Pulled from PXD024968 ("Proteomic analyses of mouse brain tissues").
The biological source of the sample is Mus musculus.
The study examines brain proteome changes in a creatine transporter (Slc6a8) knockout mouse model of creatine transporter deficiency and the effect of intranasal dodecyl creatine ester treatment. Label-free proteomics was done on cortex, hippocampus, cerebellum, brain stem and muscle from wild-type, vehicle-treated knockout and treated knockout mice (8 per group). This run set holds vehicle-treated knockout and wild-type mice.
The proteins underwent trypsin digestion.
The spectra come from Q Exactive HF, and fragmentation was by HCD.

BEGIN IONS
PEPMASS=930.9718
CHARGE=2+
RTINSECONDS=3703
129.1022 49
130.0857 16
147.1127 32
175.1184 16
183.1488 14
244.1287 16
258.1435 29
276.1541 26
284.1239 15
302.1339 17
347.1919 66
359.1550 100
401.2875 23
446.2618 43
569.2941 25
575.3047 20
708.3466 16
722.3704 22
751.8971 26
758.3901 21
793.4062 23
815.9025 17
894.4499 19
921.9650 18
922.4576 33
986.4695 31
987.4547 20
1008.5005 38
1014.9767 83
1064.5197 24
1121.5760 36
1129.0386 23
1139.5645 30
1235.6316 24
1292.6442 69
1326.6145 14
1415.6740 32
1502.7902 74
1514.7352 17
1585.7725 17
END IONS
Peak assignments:
m/z 147.1127: y1 +K
m/z 276.1541: y2 +E
m/z 347.1919: y3 +A
m/z 446.2618: y4 +V
m/z 575.3047: y5 +E
m/z 722.3704: y6 +F
m/z 793.4062: y7 +A
m/z 894.4499: y8 +T
m/z 1008.5005: y9 +N
m/z 1121.5760: y10 +L
m/z 1235.6316: y11 +N
m/z 1292.6442: y12 +G
m/z 1502.7902: y14 +PI
m/z 751.8971: y14++
m/z 244.1287: b2 +KD
m/z 359.1550: b3 +D
m/z 569.2941: b5 +PI
m/z 1139.5645: b11
m/z 1415.6740: b13 +FE
m/z 708.3466: b13++
m/z 1514.7352: b14 +V
m/z 1585.7725: b15 +A
m/z 129.1022: y1-H2O
m/z 130.0857: y1-NH3
m/z 258.1435: y2-H2O
m/z 921.9650: prec-H2O++
m/z 922.4576: prec-NH3++
Best hit: KDDPIGNLNTAFEVAEK 99%
Chemical formula: C81H129N21O29
Calculated mass: 1859.9265 Da
Explained intensity: 74%
Bond coverage: 14 of 16
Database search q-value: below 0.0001
Neutral mass: 1859.929 Da
Order not fixed by the main ion series: K1-D2, P4-I5